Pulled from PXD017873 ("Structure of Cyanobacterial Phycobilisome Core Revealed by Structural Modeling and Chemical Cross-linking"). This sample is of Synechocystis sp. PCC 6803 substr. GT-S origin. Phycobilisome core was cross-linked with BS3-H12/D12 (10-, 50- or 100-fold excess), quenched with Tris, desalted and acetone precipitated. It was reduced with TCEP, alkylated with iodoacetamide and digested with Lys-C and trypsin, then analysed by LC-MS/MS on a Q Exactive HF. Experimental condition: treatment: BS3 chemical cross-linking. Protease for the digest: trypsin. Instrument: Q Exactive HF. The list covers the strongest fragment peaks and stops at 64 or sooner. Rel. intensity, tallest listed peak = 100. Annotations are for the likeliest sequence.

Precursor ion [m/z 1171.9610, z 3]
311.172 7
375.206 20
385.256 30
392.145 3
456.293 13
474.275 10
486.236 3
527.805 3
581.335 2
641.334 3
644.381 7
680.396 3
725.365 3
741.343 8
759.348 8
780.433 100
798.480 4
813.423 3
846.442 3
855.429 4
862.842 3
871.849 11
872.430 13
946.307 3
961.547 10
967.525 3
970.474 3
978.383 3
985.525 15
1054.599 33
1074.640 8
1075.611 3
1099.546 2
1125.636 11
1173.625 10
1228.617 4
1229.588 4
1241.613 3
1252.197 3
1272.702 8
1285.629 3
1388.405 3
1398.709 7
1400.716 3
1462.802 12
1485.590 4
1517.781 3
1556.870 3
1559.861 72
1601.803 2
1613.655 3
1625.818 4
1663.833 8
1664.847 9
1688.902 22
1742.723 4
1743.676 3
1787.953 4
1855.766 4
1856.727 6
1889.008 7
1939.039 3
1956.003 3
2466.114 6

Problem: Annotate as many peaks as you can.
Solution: b3-H2O at 311.172 | y3 at 385.256 | y4 at 456.293 | internal-PPQY at 486.236 | y6-NH3 at 680.396 | b7-H2O at 741.343 | b7 at 759.348 | y13 2+ at 780.433 | y7 at 798.480 | b8 at 872.430 | y8 at 961.547 | b9-H2O at 967.525 | b9 at 985.525 | y9 at 1074.640 | b10 at 1099.546 | b11 at 1228.617 | b12 at 1285.629 | b13 at 1398.709 | y12 at 1462.802 | y13 at 1559.861 | b15 at 1625.818 | y14 at 1688.902 | y15 at 1787.953 | y16 at 1889.008

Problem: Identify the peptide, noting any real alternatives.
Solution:
1. LSQEATELINEGINLTVEPPQYLYTQLAPLR, probability 90%

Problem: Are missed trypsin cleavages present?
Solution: No missed sites.